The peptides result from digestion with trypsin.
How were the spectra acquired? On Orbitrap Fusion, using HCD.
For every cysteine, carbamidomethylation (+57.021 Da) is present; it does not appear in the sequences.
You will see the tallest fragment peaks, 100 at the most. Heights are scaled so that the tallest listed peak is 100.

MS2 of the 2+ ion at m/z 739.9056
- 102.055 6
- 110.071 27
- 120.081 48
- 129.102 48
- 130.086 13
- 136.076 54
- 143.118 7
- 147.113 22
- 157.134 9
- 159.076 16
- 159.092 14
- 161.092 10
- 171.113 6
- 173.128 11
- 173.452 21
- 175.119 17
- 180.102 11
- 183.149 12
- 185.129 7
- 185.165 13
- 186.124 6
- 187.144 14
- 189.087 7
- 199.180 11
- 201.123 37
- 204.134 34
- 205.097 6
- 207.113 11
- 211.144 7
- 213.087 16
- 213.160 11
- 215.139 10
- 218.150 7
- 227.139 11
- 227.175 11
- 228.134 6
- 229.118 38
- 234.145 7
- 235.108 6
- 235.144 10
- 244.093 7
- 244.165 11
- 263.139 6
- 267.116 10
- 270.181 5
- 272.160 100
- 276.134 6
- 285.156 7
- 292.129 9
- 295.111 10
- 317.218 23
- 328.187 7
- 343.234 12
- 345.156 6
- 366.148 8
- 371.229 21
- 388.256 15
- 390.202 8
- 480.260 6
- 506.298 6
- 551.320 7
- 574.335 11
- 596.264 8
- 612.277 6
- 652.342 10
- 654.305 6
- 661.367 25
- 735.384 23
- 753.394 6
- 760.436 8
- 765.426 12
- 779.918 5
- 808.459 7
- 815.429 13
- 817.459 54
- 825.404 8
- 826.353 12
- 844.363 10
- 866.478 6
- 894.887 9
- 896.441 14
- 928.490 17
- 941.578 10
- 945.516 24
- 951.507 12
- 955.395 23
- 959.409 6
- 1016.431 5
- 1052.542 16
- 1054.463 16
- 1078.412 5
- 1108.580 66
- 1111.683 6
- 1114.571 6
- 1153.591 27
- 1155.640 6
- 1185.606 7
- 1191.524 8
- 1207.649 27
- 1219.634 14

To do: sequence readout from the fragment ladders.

The precursor m/z of 739.9056 at charge 2+ translates to a neutral mass of 1477.797 Da.

y series, C-terminal end first, starting from the mass of water plus a proton (19.018):
y1 147.113: +128.095 = K
y2 204.134: +57.021 = G
y3 317.218: +113.084 = L/I
y4 388.256: +71.038 = A
y5 574.335: +186.079 = W
y6 661.367: +87.032 = S
y7 760.436: +99.069 = V
y8 817.459: +57.023 = G
y9 945.516: +128.057 = Q
y10 1108.580: +163.064 = Y
y11 1207.649: +99.069 = V
Taking the last y ion from MH+ leaves 271.15 = a gap that this step does not resolve

b series, read from the N-terminus, beginning at a proton (1.007):
b2 159.076: +158.069 = a gap, perhaps A + S, or G + T
b3 272.160: +113.084 = L/I
b4 371.229: +99.069 = V

These steps get as far as [158.069 Da]LVYQGVSWALGK, leaving the gaps open. Each L may be isoleucine.

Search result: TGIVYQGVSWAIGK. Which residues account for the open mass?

158.069: TG, 158.069 by calculation
Peptide mass: 1477.793 Da (calculated).

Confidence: almost certain
Fragment matches: b3 = 272.160; y10 = 1108.580; y8 = 817.459; imm Y = 136.076; y1-H2O = 129.102; y2 = 204.134; y11 = 1207.649; y6 = 661.367; y9 = 945.516; y3 = 317.218; y1 = 147.113; b4 = 371.229; y9-NH3 = 928.490; b2 = 159.076; y4 = 388.256; imm W = 159.092; y1-NH3 = 130.086; a4 = 343.234; y5 = 574.335; a3 = 244.165; y7 = 760.436; int(QGV) = 285.156; y2-H2O = 186.124; int(SWA) = 345.156; int(GIV) = 270.181